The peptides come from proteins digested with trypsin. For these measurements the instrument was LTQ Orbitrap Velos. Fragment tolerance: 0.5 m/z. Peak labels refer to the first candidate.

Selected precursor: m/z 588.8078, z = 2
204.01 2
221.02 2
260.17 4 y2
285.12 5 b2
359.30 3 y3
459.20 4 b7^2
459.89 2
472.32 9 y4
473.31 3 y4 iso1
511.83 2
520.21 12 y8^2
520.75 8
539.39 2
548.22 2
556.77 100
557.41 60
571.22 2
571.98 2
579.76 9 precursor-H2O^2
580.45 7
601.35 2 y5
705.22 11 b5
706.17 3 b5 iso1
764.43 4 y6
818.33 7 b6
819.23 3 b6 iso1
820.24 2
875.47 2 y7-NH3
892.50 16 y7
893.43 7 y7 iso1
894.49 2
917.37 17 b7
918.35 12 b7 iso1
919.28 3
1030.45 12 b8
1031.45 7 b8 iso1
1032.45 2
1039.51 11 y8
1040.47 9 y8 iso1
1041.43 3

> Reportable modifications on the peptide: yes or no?
Yes - oxidation on M2.

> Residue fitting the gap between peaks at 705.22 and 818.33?
The spacing of 113.11 matches leucine or isoleucine (L/I), whose residue mass is 113.08.

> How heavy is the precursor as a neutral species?
1175.601 Da, where the mass equals 2 times (m/z − 1.00728).

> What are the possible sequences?
1. HM[+15.9949]QYEIVIK (confidence 0.99)